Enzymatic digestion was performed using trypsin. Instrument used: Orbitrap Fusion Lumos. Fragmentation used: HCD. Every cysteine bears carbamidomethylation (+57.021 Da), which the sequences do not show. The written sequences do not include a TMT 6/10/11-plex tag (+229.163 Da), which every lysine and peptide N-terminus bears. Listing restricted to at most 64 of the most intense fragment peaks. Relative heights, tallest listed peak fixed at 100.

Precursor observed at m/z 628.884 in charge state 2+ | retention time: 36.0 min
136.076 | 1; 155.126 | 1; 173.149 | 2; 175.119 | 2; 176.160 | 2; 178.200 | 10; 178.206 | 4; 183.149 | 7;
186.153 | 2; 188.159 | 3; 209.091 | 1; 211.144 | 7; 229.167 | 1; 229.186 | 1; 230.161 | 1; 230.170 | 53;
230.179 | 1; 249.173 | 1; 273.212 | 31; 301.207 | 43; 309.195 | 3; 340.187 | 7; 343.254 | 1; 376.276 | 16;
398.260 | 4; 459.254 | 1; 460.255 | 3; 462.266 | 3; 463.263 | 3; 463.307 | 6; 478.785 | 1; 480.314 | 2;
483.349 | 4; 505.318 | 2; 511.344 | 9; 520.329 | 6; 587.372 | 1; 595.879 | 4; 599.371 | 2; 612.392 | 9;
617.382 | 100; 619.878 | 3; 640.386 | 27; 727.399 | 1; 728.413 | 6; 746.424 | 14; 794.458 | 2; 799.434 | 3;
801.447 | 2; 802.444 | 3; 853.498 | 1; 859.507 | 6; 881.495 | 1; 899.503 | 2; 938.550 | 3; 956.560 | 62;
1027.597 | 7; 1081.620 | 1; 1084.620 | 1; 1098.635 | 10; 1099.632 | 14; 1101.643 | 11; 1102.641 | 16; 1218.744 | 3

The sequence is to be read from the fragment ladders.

The precursor at m/z 628.884, charge 2+, has a neutral mass of 1255.753 Da.

y ladder from the C-terminus, baseline water + proton = 19.018:
y1 376.276: +357.258 = K(+229.16)
y2 463.307: +87.031 = S
y3 520.329: +57.022 = G
y4 617.382: +97.053 = P
y5 746.424: +129.042 = E
y6 859.507: +113.083 = L/I
y7 956.560: +97.053 = P
Whole peptide (MH+) minus the last y ion: 300.20 = A with the terminal +229.16

b series, read from the N-terminus, beginning at a proton (1.007):
b1 301.207: +300.200 = A with the terminal +229.16
b2 398.260: +97.053 = P
b3 511.344: +113.084 = L/I
b4 640.386: +129.042 = E
b6 794.458: +154.072 = maybe G + P; order not shown
b7 881.495: +87.037 = S
Subtract the last b ion from the whole peptide (MH+, less water): 357.26 = K(+229.16)

The peptide comes out as APLEPGSK, calculated mass 1255.754 Da. The ladders do not distinguish L from I.

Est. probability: 99%
Ions assigned: [(376.276, "y1"), (463.307, "y2"), (520.329, "y3"), (617.382, "y4"), (309.195, "y4(2+)"), (746.424, "y5"), (859.507, "y6"), (956.560, "y7"), (478.785, "y7(2+)"), (301.207, "b1"), (398.260, "b2"), (511.344, "b3"), (640.386, "b4"), (794.458, "b6"), (881.495, "b7"), (599.371, "y4-H2O"), (728.413, "y5-H2O"), (938.550, "y7-H2O"), (273.212, "a1"), (483.349, "a3"), (612.392, "a4"), (853.498, "a7"), (619.878, "p-H2O(2+)"), (183.149, "int PL-CO"), (211.144, "int PL"), (340.187, "int PLE"), (230.170, "whole tag")]